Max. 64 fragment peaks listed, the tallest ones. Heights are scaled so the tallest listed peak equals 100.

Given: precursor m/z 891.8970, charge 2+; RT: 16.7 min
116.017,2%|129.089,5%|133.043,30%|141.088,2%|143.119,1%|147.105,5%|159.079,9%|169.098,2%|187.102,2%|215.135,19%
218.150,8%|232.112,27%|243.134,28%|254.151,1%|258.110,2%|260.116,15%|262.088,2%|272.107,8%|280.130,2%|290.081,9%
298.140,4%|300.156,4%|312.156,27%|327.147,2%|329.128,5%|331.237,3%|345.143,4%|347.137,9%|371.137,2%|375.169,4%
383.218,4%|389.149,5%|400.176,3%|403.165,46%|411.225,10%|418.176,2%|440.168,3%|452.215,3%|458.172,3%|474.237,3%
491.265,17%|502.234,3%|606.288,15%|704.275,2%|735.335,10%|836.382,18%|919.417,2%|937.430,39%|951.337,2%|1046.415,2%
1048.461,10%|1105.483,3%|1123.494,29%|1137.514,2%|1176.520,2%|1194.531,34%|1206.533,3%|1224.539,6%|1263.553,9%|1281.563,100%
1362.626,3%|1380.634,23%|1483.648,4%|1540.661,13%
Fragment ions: 218.150 y2, 331.237 y3, 491.265 y4, 606.288 y5, 735.335 y6, 836.382 y7, 937.430 y8, 1123.494 y9, 1194.531 y10, 1281.563 y11, 1380.634 y12, 1540.661 y13, 243.134 b2, 403.165 b3, 502.234 b4, 1048.461 b9, 474.237 y4-NH3, 919.417 y8-H2O, 1105.483 y9-H2O, 1176.520 y10-H2O, 1263.553 y11-H2O, 1362.626 y12-H2O, 375.169 a3, 258.110 internal-AE(cam), 262.088 internal-EC(cam)-CO, 290.081 internal-EC(cam), 329.128 internal-C(cam)VS-H2O, 345.143 internal-SAE(cam), 347.137 internal-C(cam)VS, 371.137 internal-EC(cam)V-H2O, 389.149 internal-EC(cam)V, 418.176 internal-C(cam)VSA, 133.043 imm. C(cam)
Best candidate: IEC(cam)VSAE(cam)TTEDC(cam)IAK
Assignment confidence: 90%
Formula: C71H119N19O30S2
Theoretical neutral mass: 1781.7812 Da
Intensity explained: 73%
Backbone bonds with an ion: 12 of 14
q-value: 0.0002
Source protein: Serotransferrin (TF, P02787)
Protein positions: 385-399
Protein's organism: Homo sapiens
Measured neutral mass: 1781.779 Da

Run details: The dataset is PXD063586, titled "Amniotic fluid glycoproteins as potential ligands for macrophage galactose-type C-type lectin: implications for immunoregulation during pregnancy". The specimen is from Homo sapiens. The sample: material: amniotic fluid. The protease here was trypsin. Measured on Orbitrap Exploris 480.